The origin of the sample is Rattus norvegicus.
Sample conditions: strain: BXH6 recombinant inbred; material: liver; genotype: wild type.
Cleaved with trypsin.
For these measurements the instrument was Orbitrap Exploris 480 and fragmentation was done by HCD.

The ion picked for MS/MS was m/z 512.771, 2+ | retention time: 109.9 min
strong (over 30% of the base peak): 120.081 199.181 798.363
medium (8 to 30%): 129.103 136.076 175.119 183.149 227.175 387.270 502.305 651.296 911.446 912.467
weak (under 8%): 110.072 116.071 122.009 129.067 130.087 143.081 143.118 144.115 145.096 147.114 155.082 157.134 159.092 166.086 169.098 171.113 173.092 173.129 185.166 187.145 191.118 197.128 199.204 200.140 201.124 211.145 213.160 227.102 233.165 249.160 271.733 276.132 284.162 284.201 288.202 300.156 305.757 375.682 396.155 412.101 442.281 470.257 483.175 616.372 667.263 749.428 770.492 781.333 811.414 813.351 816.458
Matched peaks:
* 175.119 = y1
* 288.202 = y2
* 387.270 = y3
* 651.296 = y5
* 798.363 = y6
* 911.446 = y7
* 227.175 = b2
* 781.333 = y6-NH3
* 199.181 = a2
* 185.166 = VL-CO internal
* 213.160 = VL internal
* 412.101 = FC(mmts)D internal
* 120.081 = F immonium
Ranked matches:
1) ILFC(mmts)DVLR: 0.99
Modifications: methylthio (MMTS) blocking on C4 | Chemical formula: C46H77N11O11S2 | Monoisotopic mass: 1023.5245 Da | Share of listed intensity explained: 60% | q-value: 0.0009 | Protein match: 1-phosphatidylinositol 4,5-bisphosphate phosphodiesterase delta-1 (Plcd1, P10688) | Position in protein: 364-371 | Observed mass: 1023.527 Da